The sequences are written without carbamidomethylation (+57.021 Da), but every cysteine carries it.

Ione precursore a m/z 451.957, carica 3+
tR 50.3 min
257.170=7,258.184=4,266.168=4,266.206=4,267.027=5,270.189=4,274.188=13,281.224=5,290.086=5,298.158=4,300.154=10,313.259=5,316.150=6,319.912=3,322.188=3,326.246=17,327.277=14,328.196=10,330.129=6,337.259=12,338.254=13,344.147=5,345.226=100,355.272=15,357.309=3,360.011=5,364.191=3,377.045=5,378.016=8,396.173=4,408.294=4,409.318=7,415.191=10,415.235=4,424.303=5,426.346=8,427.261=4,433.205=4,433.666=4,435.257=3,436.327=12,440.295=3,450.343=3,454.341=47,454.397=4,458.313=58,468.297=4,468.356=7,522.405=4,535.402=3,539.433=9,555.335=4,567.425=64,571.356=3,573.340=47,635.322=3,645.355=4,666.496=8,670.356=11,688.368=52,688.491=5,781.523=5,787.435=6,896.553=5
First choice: KLLVLVDDLAVR
ID confidence: confident, 99%
Modifications: none | Observed mass: 1352.849 Da
Fragment ions: 345.23 y3, 567.43 b5, 458.31 y4, 688.37 y6, 573.34 y5, 454.34 b4, 326.25 LLV internal, 355.27 b3, 327.28 a3, 274.19 y2, 337.26 b3-H2O, 436.33 b4-H2O, 670.36 y6-H2O, 328.20 y3-NH3, 539.43 a5, 666.50 b6, 426.35 a4, 787.44 y7, 330.13 VDD internal, 896.55 b8, 344.15 DDL internal, 781.52 b7, 555.34 y5-H2O, 427.26 VLVD internal

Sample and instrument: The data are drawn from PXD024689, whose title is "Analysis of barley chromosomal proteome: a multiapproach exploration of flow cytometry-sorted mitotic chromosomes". Origin (species): Hordeum vulgare. The study characterises the proteome of barley mitotic metaphase chromosomes purified by flow cytometric sorting, testing several nuclease-assisted protein extraction and peptide fractionation protocols. Enrichment of chromosomal proteins was assessed against the original root-tip homogenate and the chromosome-depleted fraction. Conditions of this sample: strain: Morex. The proteins had been digested by trypsin. MS used: maXis.